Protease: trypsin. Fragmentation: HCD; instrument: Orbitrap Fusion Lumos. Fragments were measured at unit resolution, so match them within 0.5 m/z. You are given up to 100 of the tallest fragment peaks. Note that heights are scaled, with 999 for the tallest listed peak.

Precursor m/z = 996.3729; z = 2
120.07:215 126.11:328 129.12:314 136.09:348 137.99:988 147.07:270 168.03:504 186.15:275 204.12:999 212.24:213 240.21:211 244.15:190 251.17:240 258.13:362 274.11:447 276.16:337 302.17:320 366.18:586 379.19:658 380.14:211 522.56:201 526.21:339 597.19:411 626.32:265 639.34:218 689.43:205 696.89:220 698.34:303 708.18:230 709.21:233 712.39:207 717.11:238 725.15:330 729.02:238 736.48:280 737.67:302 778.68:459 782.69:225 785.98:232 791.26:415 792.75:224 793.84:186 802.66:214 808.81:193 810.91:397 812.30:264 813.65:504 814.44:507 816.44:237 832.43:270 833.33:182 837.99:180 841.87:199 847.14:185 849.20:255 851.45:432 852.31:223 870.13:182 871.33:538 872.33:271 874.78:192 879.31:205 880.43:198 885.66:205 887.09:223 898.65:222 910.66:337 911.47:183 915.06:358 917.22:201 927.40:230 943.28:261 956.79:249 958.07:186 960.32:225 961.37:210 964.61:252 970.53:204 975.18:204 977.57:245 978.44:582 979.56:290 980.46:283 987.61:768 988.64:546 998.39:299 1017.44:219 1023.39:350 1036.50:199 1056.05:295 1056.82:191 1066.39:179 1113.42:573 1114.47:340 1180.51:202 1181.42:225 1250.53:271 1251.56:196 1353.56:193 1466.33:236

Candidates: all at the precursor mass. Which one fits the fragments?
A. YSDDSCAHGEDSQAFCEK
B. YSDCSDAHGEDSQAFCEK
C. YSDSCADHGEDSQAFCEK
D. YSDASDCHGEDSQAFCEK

Select D (YSDASDCHGEDSQAFCEK). b and y ions that find a matching peak: 21 for A, 20 for B, 20 for C and 23 for D.

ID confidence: confident, 99%
Peaks accounted for:
mz,ion
987.61,parent-H2O 2+
379.19,y3
366.18,b3
1113.42,y10
871.33,y16 2+
813.65,y15 2+
597.19,y5
915.06,y17 2+
1114.47,y10 isotope
526.21,y4
276.16,y2
129.12,y1-H2O
698.34,b13 2+
1250.53,y11
147.07,y1
812.30,y7
251.17,b2
927.40,y8
639.34,b6
120.07,Imm-F
380.14,y3 isotope
879.31,b8
1180.51,b11
1251.56,y11 isotope
1353.56,y12